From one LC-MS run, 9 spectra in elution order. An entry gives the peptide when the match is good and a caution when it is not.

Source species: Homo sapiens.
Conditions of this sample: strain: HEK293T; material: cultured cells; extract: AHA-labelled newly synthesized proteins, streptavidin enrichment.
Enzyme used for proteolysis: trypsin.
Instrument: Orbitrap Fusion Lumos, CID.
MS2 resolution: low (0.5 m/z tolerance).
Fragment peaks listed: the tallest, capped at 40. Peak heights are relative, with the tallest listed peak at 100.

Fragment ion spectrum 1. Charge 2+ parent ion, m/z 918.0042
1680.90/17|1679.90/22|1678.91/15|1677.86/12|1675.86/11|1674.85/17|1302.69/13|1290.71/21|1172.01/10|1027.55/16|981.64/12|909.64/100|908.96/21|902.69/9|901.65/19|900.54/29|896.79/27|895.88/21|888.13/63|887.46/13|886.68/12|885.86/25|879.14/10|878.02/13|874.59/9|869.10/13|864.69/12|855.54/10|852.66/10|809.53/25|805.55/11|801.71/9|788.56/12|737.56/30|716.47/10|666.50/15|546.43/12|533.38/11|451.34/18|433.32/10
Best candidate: [TMTpro]-LDFSTTETQGK[TMTpro]
Estimated confidence: 90%
Marked peaks:
451.34 → y1
737.56 → y4
1302.69 → y9
533.38 → b2
433.32 → y1-18
908.96 → prec-18^2

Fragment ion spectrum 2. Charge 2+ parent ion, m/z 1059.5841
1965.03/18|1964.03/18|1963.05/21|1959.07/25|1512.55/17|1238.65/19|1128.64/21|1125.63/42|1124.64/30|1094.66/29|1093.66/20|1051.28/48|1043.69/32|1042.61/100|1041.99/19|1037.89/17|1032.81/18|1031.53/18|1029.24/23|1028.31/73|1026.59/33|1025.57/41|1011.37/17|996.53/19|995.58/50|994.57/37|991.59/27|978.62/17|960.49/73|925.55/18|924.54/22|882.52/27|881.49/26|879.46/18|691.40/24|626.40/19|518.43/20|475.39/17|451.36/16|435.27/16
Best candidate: [TMTpro]-DNSFLIVTGNTGSGK[TMTpro]
Estimated confidence: 90%
Marked peaks:
451.36 → y1
924.54 → y7
1025.57 → y8
1124.64 → y9
881.49 → b5
994.57 → b6
1093.66 → b7
1026.59 → y8 M+1

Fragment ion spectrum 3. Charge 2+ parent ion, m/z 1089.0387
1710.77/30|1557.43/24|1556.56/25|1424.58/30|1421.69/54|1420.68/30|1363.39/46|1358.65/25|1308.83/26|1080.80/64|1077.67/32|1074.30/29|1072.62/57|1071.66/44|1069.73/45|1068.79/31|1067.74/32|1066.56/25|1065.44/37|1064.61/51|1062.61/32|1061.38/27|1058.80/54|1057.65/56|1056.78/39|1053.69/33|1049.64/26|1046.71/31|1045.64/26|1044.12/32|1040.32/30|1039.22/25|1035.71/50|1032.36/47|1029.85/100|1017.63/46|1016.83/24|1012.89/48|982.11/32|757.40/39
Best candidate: [TMTpro]-YSSDVQEMILSSATADR
Estimated confidence: 60%
Marked peaks:
1064.61 → y10
1420.68 → y13
757.40 → b4
1065.44 → y10 M+1

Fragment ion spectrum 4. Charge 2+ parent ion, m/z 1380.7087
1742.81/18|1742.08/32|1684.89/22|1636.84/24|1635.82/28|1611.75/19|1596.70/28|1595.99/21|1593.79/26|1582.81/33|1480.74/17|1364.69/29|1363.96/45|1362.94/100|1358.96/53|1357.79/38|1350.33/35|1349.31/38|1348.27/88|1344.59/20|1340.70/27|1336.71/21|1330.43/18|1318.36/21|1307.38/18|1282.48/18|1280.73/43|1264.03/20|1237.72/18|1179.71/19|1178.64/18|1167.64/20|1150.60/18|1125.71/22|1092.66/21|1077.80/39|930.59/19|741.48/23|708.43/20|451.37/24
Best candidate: [TMTpro]-GSGLGSPTSSFNSTVFGPSSLNSLR
Estimated confidence: 60%
Marked peaks:
930.59 → y9
1077.80 → y10
1364.69 → y13
1282.48 → b11

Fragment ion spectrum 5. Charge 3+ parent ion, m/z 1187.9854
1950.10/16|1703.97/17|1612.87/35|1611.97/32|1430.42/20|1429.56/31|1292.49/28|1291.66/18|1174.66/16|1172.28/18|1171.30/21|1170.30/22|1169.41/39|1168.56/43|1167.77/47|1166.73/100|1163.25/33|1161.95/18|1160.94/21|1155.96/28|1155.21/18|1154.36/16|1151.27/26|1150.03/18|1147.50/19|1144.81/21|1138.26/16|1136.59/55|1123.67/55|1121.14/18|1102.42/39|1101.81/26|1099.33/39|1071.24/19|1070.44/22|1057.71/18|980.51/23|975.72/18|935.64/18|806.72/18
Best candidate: [TMTpro]-M[Oxidation]AVDQDWPSVYPVAAPFK[TMTpro]PSAVPLPVR
Estimated confidence: 60%
Marked peaks:
935.64 → y9
1611.97 → y12
806.72 → y12^2
1950.10 → y16
975.72 → y16^2
1150.03 → y19^2
1291.66 → y21^2
980.51 → b6
1166.73 → b7
1612.87 → b11
1167.77 → b7 M+1

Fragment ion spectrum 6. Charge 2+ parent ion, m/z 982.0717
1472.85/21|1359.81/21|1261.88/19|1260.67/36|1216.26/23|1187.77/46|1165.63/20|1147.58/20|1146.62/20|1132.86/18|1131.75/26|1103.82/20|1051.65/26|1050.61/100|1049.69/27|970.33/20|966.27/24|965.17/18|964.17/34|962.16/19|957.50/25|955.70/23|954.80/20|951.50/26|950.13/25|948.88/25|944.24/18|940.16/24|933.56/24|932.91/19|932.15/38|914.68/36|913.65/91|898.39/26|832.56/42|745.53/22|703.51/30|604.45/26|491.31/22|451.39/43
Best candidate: [TMTpro]-WLVEFAPAFFK[TMTpro]
Estimated confidence: 99%
Marked peaks:
451.39 → y1
745.53 → y3
913.65 → y5
1131.75 → y7
1260.67 → y8
1359.81 → y9
1472.85 → y10
491.31 → b1
604.45 → b2
703.51 → b3
832.56 → b4
1050.61 → b6
914.68 → y5 M+1
1051.65 → b6 M+1
1132.86 → y7 M+1

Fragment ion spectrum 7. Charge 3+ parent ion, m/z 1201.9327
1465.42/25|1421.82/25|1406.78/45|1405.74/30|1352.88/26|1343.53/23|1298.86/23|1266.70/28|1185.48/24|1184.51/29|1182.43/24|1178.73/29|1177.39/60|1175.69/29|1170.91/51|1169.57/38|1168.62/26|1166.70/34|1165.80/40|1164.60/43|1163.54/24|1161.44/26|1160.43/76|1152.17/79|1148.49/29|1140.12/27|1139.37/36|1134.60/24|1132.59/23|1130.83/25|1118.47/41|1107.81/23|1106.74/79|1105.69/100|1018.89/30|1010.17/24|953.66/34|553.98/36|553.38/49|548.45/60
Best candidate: [TMTpro]-VNATMEDVNDWLTELYGDQPPFSEPK[TMTpro]
Estimated confidence: 60%
Marked peaks:
548.45 → y2
1105.69 → y7
553.38 → y7^2
1405.74 → y10
1163.54 → y17^2
1164.60 → b8
1018.89 → b15^2
1298.86 → b20^2
1177.39 → b18-18^2
1106.74 → y7 M+1
1165.80 → b8 M+1

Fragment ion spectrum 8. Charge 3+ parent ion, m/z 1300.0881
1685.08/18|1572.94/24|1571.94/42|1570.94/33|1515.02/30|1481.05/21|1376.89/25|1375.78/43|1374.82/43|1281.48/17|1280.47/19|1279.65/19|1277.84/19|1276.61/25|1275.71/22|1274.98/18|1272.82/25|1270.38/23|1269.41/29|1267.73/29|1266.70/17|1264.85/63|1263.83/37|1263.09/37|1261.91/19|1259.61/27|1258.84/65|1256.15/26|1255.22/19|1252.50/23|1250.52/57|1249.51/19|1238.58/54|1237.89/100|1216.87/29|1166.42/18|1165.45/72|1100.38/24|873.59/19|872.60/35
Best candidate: [TMTpro]-LQGAVVPPVNGVEIHVDSVLPVPPIEFGVSPK[TMTpro]
Estimated confidence: 90%
Marked peaks:
1374.82 → y10
1570.94 → y12
872.60 → b6
1279.65 → b10
1263.09 → b22^2
1481.05 → b26^2
1272.82 → y21-18^2
1261.91 → b10-18
873.59 → b6 M+1
1375.78 → y10 M+1

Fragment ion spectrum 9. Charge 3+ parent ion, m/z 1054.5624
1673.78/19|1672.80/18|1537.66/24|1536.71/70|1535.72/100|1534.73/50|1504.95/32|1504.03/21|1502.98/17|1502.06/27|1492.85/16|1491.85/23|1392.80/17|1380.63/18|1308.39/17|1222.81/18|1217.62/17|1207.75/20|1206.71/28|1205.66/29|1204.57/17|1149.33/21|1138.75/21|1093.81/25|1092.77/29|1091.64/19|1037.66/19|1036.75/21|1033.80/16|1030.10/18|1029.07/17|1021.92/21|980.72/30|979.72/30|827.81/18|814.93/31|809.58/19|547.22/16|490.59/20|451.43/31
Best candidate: [TMTpro]-VYELLGLLGEVHPSEMINNAENLFR
Estimated confidence: 90%
Marked peaks:
1534.73 → y13
809.58 → b4
979.72 → b6
490.59 → b6^2
1092.77 → b7
547.22 → b7^2
1205.66 → b8
814.93 → b12^2
1036.75 → b16^2
1204.57 → y10-17
1093.81 → b7 M+1